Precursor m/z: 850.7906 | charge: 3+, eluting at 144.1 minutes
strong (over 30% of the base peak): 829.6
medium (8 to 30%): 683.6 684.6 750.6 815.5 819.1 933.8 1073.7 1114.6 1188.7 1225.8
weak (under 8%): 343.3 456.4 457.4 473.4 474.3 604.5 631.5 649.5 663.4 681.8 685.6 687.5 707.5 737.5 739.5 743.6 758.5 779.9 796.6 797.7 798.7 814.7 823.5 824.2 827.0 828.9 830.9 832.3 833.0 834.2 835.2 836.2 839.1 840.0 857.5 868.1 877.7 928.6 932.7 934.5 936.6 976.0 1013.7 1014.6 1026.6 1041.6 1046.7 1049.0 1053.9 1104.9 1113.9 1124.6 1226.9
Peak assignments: 829.6: a_6 | 1225.8: y_12 | 1188.7: b_9 or b_21++ | 1013.7: y_10 | 928.6: b_7 | 932.7: y_18++ | 687.5: b_4 | 758.5: b_5 | 1041.6: b_8 | 1014.6: y_10 iso1 | 1046.7: y_20++ | 798.7: y_7 | 857.5: b_6 | 1226.9: y_12 iso1
Best match: (tmt)-NDLDAVALM(ox)HPDGSAVVVVLNR (confidence 99%)
Chemical formula: C107[13C]4H185N30[15N]O35S; Error: +1.0 ppm; Intensity explained: 41%; Backbone bonds with an ion: 9 of 21; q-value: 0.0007; Order taken from the database: N1-D2, L3-D4, M9-H10, P11-D12, G13-A15, V16-R22

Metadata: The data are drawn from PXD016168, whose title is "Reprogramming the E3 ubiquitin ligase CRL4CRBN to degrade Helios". The biological material was derived from Homo sapiens. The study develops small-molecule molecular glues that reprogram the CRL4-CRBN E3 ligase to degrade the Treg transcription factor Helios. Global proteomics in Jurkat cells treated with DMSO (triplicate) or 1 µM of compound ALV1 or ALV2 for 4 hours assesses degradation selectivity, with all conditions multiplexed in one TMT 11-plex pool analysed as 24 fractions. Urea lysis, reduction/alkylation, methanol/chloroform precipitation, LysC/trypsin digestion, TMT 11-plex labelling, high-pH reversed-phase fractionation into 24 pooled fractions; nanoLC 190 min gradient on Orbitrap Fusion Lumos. Sample details: run type: fraction series; strain: Jurkat; material: cells; health: T-cell acute lymphoblastic leukemia cell line; time: 4 hours; tmt channels: vehicle (DMSO) x3, ALV1 1 µM, ALV2 1 µM; fraction: 24. Proteins were cut into peptides with trypsin. MS/MS on Orbitrap Fusion Lumos, fragmentation by CID. Fragment m/z values are accurate only to about 0.5.